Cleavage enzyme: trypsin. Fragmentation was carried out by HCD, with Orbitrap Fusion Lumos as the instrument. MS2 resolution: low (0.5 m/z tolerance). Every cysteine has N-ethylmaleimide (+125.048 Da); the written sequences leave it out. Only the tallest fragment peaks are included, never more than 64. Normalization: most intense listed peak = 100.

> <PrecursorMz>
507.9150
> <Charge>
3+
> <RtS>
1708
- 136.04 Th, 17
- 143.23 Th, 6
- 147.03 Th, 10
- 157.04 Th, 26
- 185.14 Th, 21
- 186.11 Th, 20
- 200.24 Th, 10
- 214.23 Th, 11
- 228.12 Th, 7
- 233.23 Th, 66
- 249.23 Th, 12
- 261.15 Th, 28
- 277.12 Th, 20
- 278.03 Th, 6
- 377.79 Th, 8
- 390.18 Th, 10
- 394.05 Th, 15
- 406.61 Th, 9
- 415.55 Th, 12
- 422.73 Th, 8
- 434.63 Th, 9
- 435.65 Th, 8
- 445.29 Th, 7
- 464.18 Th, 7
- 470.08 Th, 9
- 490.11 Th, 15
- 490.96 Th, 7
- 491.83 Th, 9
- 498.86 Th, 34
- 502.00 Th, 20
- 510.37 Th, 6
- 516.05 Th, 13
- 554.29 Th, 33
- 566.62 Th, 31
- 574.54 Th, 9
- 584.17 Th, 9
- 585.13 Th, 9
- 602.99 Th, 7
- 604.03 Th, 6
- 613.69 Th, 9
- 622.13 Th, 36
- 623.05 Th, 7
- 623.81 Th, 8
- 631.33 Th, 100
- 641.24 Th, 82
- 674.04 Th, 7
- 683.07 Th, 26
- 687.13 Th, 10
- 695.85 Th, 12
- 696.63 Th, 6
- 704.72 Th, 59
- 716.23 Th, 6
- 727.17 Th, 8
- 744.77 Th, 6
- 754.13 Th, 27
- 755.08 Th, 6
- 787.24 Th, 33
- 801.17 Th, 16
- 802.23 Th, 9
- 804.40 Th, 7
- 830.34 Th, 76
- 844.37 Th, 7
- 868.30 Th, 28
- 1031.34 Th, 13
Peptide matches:
1. LFETYNIGGHNEK: 0.99
Mods: none
Calculated mass: 1520.7260 Da
Intensity explained: 46%
Cleavages seen: 9 of 12
Neutral mass: 1520.723 Da
Residues whose order the peaks leave open: E3-T4, G9-N11
Labelled peaks:
imm. Y: 136.04
y1: 147.03
b2: 261.15
y7^2: 377.79
y3 or b3: 390.18
y8^2: 434.63
b8^2 or y12^3: 470.08
parent-H2O^3: 502.00
y9^2: 516.05
y10^2 or b10^2: 566.62
y5: 584.17
y11-H2O^2: 622.13
b11^2: 623.81
y11^2: 631.33
y6: 641.24
y12-H2O^2: 695.85
y12^2: 704.72
y7: 754.13
y7+i: 755.08
y8: 868.30
y9: 1031.34